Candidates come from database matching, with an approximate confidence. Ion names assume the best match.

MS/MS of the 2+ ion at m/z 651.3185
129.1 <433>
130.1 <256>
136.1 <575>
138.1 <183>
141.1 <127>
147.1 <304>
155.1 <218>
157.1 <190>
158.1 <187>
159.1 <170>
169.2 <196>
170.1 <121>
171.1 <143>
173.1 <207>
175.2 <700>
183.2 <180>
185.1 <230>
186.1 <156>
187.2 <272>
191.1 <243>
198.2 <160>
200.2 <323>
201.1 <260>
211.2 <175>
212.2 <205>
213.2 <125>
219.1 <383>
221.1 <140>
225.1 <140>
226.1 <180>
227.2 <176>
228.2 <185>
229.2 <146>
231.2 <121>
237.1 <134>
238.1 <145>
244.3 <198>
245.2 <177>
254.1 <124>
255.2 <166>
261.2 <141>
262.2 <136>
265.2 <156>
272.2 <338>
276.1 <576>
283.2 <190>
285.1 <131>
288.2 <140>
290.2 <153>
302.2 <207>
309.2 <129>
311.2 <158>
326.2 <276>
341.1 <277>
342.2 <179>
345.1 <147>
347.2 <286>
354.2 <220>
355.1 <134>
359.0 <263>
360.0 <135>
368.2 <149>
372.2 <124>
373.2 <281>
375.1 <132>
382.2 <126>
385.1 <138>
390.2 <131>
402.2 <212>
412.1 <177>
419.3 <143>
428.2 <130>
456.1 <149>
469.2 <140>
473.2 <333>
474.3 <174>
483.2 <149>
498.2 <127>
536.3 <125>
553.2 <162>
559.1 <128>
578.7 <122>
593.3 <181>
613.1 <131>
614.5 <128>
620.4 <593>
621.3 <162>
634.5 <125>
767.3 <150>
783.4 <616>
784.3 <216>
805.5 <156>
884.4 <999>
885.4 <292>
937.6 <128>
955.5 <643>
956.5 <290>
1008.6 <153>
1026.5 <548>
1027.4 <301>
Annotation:
175.2 y(1)
402.2 y(3)
473.2 y(4)
620.4 y(5)
783.4 y(6)
884.4 y(7)
955.5 y(8)
1026.5 y(9)
129.1 b(2)
276.1 b(3)
347.2 b(4)
157.1 y(1)-18
272.2 y(2)-17
390.2 a(5)
136.1 immonium Y
621.3 y(5) isotope
784.3 y(6) isotope
885.4 y(7) isotope
956.5 y(8) isotope
1027.4 y(9) isotope
What it could be:
#1 GAM(ox)AATYFALNR (confidence 99%)
Theoretical neutral mass: 1300.6234 Da
Bond coverage: 9 of 11
Taxon: Mus musculus
Observed mass: 1300.622 Da

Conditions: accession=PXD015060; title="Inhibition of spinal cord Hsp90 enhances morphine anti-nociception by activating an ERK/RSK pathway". Sample: Mus musculus. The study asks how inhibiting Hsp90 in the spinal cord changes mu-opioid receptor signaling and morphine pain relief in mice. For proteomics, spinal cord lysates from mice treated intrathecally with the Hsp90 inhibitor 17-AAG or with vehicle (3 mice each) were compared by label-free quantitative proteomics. Sample conditions: material: spinal cord lysate; extract: SDS-PAGE gel slice, in-gel trypsin digest. The spectra were recorded on Orbitrap Fusion Lumos. MS2 resolution: low (0.5 m/z tolerance).